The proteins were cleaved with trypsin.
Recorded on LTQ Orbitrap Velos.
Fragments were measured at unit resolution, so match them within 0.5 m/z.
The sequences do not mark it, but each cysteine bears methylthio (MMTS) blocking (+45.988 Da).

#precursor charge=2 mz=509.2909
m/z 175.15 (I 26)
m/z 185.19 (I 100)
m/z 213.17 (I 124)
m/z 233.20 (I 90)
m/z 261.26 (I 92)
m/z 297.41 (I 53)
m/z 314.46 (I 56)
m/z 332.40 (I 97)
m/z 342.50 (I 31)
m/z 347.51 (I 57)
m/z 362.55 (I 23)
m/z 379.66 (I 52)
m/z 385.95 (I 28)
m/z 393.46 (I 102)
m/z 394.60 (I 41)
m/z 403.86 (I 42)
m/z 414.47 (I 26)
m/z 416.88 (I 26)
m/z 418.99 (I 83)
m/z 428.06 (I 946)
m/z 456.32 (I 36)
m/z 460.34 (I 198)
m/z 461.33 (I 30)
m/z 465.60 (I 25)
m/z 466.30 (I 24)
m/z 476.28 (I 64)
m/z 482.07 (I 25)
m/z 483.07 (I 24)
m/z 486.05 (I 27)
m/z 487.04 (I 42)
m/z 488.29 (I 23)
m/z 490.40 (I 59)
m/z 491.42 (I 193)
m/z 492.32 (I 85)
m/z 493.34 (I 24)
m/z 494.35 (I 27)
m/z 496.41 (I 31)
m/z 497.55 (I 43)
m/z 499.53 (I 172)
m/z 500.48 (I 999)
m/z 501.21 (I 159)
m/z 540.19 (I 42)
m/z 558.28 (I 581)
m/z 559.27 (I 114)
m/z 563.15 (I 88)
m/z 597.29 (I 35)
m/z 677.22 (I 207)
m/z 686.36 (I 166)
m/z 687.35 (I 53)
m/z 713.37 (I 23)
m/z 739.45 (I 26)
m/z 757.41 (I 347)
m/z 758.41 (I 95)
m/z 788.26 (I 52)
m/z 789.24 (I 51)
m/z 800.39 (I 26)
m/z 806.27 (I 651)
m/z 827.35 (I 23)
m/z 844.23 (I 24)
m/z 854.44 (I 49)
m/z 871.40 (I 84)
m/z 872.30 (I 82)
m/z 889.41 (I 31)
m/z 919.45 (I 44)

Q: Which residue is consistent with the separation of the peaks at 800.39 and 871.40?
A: The residue matching the gap of 71.01 is alanine (A), residue mass 71.04.

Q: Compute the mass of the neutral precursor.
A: Take the m/z, subtract 1.00728, multiply what remains by 2, and you get 1016.567 Da.

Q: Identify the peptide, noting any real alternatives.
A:
- YPAKPVGSAK: confident, 99%

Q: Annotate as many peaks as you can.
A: 233.20 is a2, 261.26 is b2, 428.06 is y9(2+), 460.34 is b4, 500.48 is parent-18(2+), 501.21 is parent-17(2+), 558.28 is y6, 559.27 is y6 13C, 686.36 is y7, 687.35 is y7 13C, 713.37 is b7, 739.45 is y8-18, 757.41 is y8, 758.41 is y8 13C, 800.39 is b8, 871.40 is b9

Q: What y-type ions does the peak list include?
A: y6, y7, y8 and y9.